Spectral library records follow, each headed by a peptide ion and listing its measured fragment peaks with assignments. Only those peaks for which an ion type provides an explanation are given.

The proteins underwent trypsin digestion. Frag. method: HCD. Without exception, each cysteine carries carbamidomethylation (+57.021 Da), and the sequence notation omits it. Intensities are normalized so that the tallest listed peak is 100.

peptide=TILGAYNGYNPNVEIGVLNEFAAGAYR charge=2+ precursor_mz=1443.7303
212.104 (8) int. NP
215.141 (11) b2
335.137 (10) int. YNG
466.241 (15) y4
537.281 (16) y5
608.323 (11) y6
755.380 (18) y7
967.475 (10) y18++
998.472 (23) y9
1111.548 (27) y10
1267.654 (54) y12
1380.731 (22) y13
1509.765 (39) y14
1608.840 (16) y15
1819.933 (100) y17
1933.994 (33) y18
2268.105 (17) y21
Conf.: 0.99

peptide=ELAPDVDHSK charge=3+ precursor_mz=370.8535
84.045 (29) imm E-H2O
84.082 (24) imm K-NH3
86.097 (100) imm L/I
88.040 (19) imm D
102.056 (13) a1
110.072 (44) imm H
129.103 (15) y1-H2O
130.087 (9) y1-NH3
147.113 (12) y1
215.139 (23) a2
225.123 (9) b2-H2O
234.145 (12) y2
243.134 (5) b2
266.465 (9) y7+++
290.146 (8) y8+++
390.189 (12) y7-H2O++
399.194 (58) y7++
427.182 (5) int. PDVD
439.195 (6) int. VDHS
467.187 (5) int. DVDH
486.232 (10) y4
585.301 (14) y5
682.317 (6) y6-H2O
700.326 (33) y6
797.380 (4) y7
Conf.: 0.99